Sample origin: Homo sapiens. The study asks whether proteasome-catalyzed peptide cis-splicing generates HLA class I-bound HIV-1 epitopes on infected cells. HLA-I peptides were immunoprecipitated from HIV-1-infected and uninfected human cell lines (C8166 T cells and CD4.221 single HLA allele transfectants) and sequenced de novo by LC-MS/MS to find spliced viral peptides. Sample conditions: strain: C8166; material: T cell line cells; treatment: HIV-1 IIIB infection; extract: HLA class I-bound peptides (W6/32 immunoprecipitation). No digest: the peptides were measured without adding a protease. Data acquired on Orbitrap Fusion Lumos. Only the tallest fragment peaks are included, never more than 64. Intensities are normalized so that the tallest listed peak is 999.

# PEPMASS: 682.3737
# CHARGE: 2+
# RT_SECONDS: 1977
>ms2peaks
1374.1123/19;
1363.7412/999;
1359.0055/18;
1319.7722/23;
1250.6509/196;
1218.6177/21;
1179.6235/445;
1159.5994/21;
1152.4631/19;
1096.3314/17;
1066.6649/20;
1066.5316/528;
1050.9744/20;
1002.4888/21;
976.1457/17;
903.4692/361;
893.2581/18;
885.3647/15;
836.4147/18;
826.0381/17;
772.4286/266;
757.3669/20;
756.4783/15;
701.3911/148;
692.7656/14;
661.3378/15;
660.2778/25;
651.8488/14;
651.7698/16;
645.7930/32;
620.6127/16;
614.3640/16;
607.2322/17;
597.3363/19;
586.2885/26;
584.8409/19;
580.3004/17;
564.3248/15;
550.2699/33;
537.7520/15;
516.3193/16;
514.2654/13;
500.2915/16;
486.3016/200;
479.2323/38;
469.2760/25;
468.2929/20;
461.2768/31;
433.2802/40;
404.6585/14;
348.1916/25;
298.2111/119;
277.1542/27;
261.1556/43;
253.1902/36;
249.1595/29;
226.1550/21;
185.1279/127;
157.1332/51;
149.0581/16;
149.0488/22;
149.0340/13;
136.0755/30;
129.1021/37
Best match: IALYMASQPKNK, probability 99%
PTMs: none
Formula: C61H102N16O17S
Calculated mass: 1362.7330 Da
Precursor error: -0.1 ppm
Matched intensity: 84%
Backbone bonds with an ion: 9 of 11
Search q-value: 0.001
Source protein: Cytochrome c oxidase subunit 7A2-like, mitochondrial (COX7A2L, O14548)
Protein's organism: Homo sapiens
Explained peaks: 129.1021 -> y1-H2O; 136.0755 -> imm(Y); 157.1332 -> a2; 185.1279 -> b2; 226.1550 -> int. PK; 249.1595 -> int. LY-CO; 261.1556 -> y2; 277.1542 -> int. LY; 298.2111 -> b3; 348.1916 -> int. ALY; 433.2802 -> a4; 461.2768 -> b4; 468.2929 -> y4-H2O; 469.2760 -> y4-NH3; 479.2323 -> int. ALYM; 486.3016 -> y4; 597.3363 -> y5-NH3; 614.3640 -> y5; 701.3911 -> y6; 772.4286 -> y7; 903.4692 -> y8; 1066.5316 -> y9; 1179.6235 -> y10; 1250.6509 -> y11; 1363.7412 -> prec